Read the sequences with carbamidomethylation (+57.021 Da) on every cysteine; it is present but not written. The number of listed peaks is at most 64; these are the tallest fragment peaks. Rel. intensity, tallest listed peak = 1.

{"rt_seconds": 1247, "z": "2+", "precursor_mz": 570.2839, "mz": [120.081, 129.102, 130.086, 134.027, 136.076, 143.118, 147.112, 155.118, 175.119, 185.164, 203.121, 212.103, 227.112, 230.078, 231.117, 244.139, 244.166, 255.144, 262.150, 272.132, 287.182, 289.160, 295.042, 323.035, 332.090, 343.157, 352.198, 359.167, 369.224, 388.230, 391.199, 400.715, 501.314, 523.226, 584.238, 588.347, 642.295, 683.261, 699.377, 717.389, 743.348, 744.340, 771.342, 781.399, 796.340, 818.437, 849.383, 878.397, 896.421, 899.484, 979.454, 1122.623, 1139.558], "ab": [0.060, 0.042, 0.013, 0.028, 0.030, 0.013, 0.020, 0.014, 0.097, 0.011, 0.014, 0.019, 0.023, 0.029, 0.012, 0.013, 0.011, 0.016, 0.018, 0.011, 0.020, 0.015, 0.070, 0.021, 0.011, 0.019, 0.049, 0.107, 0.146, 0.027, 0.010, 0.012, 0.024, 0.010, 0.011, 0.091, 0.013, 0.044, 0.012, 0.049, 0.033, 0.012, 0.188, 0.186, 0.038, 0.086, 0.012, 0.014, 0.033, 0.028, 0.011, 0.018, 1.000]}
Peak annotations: y1 +R = 175.119, y3 +PP = 369.224, y6 +PWE = 781.399, y6++ = 391.199, y7 +D = 896.421, b2 +SR = 244.139, b3 +D = 359.167, b5 +PW = 642.295, b6 +E = 771.342, y2-NH3 = 255.144, y3-NH3 = 352.198, b2-NH3 = 227.112, a6 = 743.348, parent = 1139.558
Best candidate: SRDPWEPPR - 99%
Elemental formula: C50H74N16O15; Mass error: +1.1 ppm; Intensity explained: 66%; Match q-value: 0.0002; Source protein: Nestin (NES, P48681); Location: 1161-1169; Protein's organism: Homo sapiens; Neutral mass: 1138.553 Da

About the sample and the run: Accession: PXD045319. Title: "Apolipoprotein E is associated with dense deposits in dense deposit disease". The sample was taken from Homo sapiens. FFPE kidney sections; glomeruli laser-microdissected, heat-extracted in Tris/zwittergent, reduced (TCEP), alkylated, trypsin/LysC digested; nanoLC C18 80-min gradient, DDA on Orbitrap Exploris 480 or Q Exactive HF. The sample: material: laser-microdissected glomeruli (FFPE kidney biopsy). Enzyme: trypsin.